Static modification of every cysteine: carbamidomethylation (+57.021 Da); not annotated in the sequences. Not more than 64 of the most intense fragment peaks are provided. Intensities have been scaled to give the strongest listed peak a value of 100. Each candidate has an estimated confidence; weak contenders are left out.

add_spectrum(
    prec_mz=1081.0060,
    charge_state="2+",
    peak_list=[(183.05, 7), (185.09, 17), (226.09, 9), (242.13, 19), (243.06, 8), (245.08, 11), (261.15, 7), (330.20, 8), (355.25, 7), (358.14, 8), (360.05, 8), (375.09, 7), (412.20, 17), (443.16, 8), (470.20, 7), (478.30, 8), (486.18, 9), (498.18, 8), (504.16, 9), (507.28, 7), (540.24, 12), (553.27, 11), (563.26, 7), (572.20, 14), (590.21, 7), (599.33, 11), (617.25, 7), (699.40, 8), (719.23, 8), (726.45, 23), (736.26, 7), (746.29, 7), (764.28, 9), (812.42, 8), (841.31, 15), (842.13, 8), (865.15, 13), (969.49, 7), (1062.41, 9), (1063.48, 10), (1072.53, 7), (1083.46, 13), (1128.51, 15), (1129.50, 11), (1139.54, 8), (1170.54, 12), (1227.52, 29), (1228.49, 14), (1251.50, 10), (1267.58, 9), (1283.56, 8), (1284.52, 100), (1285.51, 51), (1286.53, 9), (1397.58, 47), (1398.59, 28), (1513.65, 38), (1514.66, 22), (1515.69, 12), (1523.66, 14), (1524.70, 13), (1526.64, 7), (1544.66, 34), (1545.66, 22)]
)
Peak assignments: 185.09 y_1 +R(+10) | 242.13 y_2 +G | 355.25 y_3 +L | 412.20 y_4 +G | 540.24 y_5 +Q | 726.45 y_7 +SV | 841.31 y_8 +D | 969.49 y_9 +Q | 1083.46 y_10 +N | 1170.54 y_11 +S | 1227.52 y_12 +G | 1284.52 y_13 +G | 1397.58 y_14 +L | 699.40 y_14++ | 1544.66 y_15 +F | 375.09 b_4 | 504.16 b_5 +E | 617.25 b_6 +L | 764.28 b_7 +F | 1267.58 y_13-NH3 | 1526.64 y_15-H2O | 486.18 b_5-H2O | 746.29 b_7-H2O | 736.26 a_7 | 842.13 y_8 13C | 1228.49 y_12 13C | 1285.51 y_13 13C | 1398.59 y_14 13C | 1545.66 y_15 13C
Suggested sequence: GSDDELFLGGSNQDSVQGLGR(+10), very strong
Chemical formula: C82[13C]6H139N23[15N]4O36
Monoisotopic mass: 2159.9959 Da
Protein: Hypermethylated in cancer 2 protein (HIC2, Q96JB3)
Residues: 196-216
Neutral mass: 2159.997 Da

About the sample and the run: The sample is from Homo sapiens. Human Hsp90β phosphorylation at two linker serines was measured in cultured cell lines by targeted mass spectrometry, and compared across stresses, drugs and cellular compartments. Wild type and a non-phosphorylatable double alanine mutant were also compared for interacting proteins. What were the spectra measured on? Orbitrap Fusion. MS2 resolution: low (0.5 m/z tolerance).